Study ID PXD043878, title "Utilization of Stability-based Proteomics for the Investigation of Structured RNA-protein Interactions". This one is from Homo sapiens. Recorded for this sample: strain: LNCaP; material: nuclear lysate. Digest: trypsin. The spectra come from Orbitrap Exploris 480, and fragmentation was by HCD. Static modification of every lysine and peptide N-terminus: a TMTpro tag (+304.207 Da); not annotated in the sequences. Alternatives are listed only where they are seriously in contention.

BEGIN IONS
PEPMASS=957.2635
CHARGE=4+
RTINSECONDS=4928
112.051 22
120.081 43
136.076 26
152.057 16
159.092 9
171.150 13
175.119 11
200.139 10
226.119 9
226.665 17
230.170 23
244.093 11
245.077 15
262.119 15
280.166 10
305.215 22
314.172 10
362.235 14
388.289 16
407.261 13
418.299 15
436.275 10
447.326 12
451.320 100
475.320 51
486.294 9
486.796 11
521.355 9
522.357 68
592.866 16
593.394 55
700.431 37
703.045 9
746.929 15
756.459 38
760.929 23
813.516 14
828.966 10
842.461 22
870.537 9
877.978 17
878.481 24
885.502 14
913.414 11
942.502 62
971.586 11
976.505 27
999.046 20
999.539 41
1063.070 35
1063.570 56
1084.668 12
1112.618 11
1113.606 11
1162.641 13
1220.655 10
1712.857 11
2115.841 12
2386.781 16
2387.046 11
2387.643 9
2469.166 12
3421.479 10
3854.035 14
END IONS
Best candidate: GLPQLGTLGAGNHYAEIQVVDEIFNEYAAK
Certainty: 99%
Mods: only the fixed ones | Theoretical neutral mass: 3825.0234 Da | Intensity explained: 67% | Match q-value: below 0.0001 | From protein: RNA-splicing ligase RtcB homolog (RTCB, Q9Y3I0) | Observed mass: 3825.025 Da
Annotation:
- 451.320: y1
- 522.357: y2
- 593.394: y3
- 756.459: y4
- 885.502: y5
- 999.539: y6
- 362.235: b1
- 475.320: b2
- 700.431: b4
- 813.516: b5
- 870.537: b6
- 971.586: b7
- 1084.668: b8
- 760.929: b13^2
- 842.461: b14^2
- 877.978: b15^2
- 942.502: b16^2
- 999.046: b17^2
- 1063.070: b18^2
- 447.326: a2
- 226.119: internal-PQ
- 244.093: internal-NE
- 245.077: internal-DE
- 262.119: internal-FN
- 314.172: internal-AEI
- 120.081: imm(F)
- 136.076: imm(Y)
- 305.215: tag ion
- 878.481: b15^2 13C
- 1063.570: b18^2 13C